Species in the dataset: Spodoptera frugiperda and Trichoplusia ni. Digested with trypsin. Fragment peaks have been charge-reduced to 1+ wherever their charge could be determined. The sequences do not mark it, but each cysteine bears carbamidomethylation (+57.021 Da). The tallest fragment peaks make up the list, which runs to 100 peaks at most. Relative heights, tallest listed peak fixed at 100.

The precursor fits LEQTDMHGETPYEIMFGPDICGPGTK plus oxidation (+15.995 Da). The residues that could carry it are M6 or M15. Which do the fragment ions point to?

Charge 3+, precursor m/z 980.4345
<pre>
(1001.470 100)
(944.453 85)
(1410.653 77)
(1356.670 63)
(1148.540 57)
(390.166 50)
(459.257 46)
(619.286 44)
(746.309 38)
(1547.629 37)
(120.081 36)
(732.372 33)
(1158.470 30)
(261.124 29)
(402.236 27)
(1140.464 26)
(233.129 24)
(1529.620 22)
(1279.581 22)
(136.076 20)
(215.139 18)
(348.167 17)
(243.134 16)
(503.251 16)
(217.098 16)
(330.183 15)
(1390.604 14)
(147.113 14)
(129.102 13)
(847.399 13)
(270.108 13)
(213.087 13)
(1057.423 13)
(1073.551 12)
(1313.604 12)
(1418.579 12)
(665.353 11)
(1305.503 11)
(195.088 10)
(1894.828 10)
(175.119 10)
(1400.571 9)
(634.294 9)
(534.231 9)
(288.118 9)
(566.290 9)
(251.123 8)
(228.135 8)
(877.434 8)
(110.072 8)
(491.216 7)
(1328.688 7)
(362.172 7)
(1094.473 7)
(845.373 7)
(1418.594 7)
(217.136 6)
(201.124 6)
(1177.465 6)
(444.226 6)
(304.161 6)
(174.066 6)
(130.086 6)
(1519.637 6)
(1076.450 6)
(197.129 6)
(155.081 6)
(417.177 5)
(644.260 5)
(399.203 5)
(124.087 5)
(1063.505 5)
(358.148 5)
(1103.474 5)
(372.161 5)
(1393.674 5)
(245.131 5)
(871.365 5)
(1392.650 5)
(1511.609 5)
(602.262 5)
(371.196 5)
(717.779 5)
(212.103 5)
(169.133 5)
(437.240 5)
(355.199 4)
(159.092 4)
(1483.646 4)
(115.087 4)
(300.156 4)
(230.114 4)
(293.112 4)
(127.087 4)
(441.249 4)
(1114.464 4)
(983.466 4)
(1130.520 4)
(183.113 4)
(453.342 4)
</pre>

The modification is assigned to M6: LEQTDM[+15.9949]HGETPYEIMFGPDICGPGTK. The observation of b10 at 1158.470, y12 at 1279.581 and b13 at 1547.629 is consistent with M6 and inconsistent with M15.

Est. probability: 99%
Matched peaks: [(147.11, "y1"), (402.24, "y4"), (459.26, "y5"), (619.29, "y6"), (732.37, "y7"), (847.40, "y8"), (944.45, "y9"), (1001.47, "y10"), (1148.54, "y11"), (1279.58, "y12"), (1392.65, "y13"), (243.13, "b2"), (371.20, "b3"), (871.37, "b7"), (1057.42, "b9"), (1158.47, "b10"), (1418.59, "b12"), (1547.63, "b13"), (129.10, "y1-H2O"), (130.09, "y1-NH3"), (441.25, "y5-H2O"), (602.26, "y6-NH3"), (983.47, "y10-H2O"), (1130.52, "y11-H2O"), (1094.47, "b10-CH4SO"), (1140.46, "b10-H2O"), (1400.57, "b12-H2O"), (1529.62, "b13-H2O"), (215.14, "a2"), (1390.60, "a12"), (1519.64, "a13"), (127.09, "internal GP-CO"), (155.08, "internal GP"), (195.09, "internal HG"), (212.10, "internal GPG"), (213.09, "internal PD"), (217.14, "internal IM-CO"), (230.11, "internal QT"), (233.13, "internal PY-CO"), (245.13, "internal IM"), (261.12, "internal PY"), (270.11, "internal GPD"), (288.12, "internal GET"), (293.11, "internal YE"), (362.17, "internal TPY"), (390.17, "internal PYE"), (417.18, "internal FGPD"), (491.22, "internal ETPY"), (503.25, "internal PYEI"), (634.29, "internal PYEIM"), (110.07, "H immonium"), (120.08, "F immonium"), (136.08, "Y immonium")]